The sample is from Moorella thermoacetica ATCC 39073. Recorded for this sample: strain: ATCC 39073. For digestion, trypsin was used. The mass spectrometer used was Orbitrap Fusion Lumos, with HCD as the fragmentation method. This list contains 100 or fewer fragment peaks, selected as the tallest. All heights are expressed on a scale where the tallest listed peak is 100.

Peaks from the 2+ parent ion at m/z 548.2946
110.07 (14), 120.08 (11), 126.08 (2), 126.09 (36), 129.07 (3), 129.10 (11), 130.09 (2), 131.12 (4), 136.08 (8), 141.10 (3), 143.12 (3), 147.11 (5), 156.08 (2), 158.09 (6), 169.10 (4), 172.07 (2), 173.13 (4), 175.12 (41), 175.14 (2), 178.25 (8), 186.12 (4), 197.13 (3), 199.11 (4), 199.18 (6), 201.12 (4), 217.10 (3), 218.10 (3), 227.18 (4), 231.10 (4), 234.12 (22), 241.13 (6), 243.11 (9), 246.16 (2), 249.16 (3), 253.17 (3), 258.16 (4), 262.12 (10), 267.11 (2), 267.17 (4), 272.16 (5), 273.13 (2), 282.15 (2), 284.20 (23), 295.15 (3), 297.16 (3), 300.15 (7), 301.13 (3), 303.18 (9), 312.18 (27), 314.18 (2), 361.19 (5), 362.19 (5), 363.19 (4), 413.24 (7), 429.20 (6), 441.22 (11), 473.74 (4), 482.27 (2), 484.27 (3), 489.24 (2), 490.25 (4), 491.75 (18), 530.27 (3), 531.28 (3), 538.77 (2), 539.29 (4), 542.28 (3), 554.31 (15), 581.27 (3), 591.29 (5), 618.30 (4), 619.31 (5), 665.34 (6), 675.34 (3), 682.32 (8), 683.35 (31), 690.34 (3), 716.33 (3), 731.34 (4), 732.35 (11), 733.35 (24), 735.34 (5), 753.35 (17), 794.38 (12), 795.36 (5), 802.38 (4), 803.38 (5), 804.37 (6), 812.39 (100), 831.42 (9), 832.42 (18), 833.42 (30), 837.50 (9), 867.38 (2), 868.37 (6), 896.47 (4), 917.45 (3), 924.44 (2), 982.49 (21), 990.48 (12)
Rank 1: LK[+42.0106]EEIEHR - 0.90
Chemical formula: C47H78N14O16; Precursor mass error: +2.4 ppm; Explained intensity: 49%; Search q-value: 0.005; Order not fixed by the main ion series: none
Peak annotations:
- Imm-H, 110.07
- Imm-K(ac)-NH3, 126.09
- Imm-K(ac), 143.12
- y1-NH3, 158.09
- y1, 175.12
- internal-EH, 267.11
- b2-NH3, 267.17
- internal-K[+42.0106]E-CO, 272.16
- internal-K[+42.0106]E-H2O, 282.15
- b2, 284.20
- y2-NH3, 295.15
- internal-K[+42.0106]E, 300.15
- y2, 312.18
- b3, 413.24
- internal-K[+42.0106]EE, 429.20
- y3, 441.22
- y7++, 491.75
- precursor-H2O++, 539.29
- b4, 542.28
- y4, 554.31
- y5-H2O, 665.34
- y5, 683.35
- y6-H2O, 794.38
- y6-NH3, 795.36
- y6, 812.39
- y7, 982.49